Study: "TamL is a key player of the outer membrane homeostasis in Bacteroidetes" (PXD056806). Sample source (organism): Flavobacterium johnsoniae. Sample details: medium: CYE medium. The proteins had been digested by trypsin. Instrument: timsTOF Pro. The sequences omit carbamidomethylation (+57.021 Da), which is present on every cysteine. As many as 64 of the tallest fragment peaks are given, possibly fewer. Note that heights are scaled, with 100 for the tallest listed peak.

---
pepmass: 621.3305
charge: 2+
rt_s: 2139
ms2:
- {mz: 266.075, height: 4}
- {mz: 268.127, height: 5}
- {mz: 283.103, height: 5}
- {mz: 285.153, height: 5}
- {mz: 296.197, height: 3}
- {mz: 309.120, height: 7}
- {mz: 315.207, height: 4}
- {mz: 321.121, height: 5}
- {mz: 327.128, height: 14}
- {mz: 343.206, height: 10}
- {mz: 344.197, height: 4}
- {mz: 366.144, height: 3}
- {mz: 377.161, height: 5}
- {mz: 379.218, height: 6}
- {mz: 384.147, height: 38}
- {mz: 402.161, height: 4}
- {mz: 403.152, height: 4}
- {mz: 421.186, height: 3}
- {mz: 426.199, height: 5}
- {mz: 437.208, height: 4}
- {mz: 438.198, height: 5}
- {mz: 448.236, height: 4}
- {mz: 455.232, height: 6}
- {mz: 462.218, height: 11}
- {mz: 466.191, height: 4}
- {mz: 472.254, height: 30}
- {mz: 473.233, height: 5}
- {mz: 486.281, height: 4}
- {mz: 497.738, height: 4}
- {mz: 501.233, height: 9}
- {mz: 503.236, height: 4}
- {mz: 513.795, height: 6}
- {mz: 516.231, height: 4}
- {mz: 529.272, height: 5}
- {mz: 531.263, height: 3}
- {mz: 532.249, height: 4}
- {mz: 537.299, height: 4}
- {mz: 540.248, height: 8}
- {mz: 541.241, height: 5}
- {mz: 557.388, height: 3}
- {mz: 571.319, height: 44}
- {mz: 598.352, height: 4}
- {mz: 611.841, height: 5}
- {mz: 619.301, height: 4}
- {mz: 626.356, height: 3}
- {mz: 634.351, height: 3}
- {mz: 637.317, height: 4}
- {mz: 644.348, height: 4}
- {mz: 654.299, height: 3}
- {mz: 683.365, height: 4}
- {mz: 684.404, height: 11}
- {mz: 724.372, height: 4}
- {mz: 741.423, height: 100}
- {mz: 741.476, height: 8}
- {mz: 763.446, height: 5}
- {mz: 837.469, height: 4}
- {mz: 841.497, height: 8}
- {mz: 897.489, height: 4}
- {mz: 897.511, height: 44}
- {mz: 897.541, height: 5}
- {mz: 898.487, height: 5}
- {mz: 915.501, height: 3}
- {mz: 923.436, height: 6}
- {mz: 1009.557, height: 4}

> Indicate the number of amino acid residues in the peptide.
Residues: 12.

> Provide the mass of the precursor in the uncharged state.
The m/z less the proton mass (1.00728), all multiplied by 2, is 1240.646 Da.

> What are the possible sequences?
ESQGVGLVEAPR (very strong)

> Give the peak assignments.
int QGV at 285.153, b3-H2O at 327.128, y3 at 343.206, b4-H2O at 384.147, b4 at 402.161, y4-NH3 at 455.232, y4 at 472.254, a5 at 473.233, b5 at 501.233, b6-H2O at 540.248, y5 at 571.319, b7-NH3 at 654.299, y6 at 684.404, y7 at 741.423, y9 at 897.511

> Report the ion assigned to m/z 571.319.
m/z 571.319 is labelled y5, which refers to the last 5 residues (VEAPR), charge 1+.

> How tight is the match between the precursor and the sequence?
+4.3 ppm, based on a calculated m/z of 621.3279.